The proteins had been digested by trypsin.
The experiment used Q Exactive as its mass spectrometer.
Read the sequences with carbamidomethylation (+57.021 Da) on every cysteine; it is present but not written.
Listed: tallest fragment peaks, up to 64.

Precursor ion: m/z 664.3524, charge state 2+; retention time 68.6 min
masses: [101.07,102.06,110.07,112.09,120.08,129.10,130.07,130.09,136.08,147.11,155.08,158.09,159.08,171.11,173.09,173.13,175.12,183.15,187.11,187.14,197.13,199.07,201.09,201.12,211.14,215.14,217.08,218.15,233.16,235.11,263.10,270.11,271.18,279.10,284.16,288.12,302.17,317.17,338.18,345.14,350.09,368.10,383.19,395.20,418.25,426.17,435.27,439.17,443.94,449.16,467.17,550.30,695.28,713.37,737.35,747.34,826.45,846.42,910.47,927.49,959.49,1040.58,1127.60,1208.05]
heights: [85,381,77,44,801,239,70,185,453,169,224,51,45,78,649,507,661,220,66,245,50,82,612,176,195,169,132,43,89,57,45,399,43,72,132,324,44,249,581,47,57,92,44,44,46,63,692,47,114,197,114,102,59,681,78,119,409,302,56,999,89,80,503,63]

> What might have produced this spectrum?
AESLTIYDFIR [0.99]

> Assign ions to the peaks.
[(102.06, "E immonium"), (112.09, "R-NH3 immonium"), (120.08, "F immonium"), (136.08, "Y immonium"), (158.09, "y1-NH3"), (173.09, "a2"), (173.13, "int. SL-CO"), (175.12, "y1"), (187.14, "int. LT-CO"), (197.13, "int. LT-H2O"), (199.07, "int. ES-H2O"), (201.09, "b2"), (201.12, "int. SL"), (215.14, "int. LT"), (217.08, "int. ES"), (235.11, "int. DF-CO"), (263.10, "int. DF"), (270.11, "b3-H2O"), (271.18, "y2-NH3"), (279.10, "int. YD"), (284.16, "int. SLT-H2O"), (288.12, "b3"), (302.17, "int. SLT"), (383.19, "b4-H2O"), (418.25, "y3-NH3"), (426.17, "int. YDF"), (435.27, "y3"), (550.30, "y4"), (713.37, "y5"), (826.45, "y6"), (910.47, "y7-NH3"), (927.49, "y7"), (1040.58, "y8"), (1127.60, "y9")]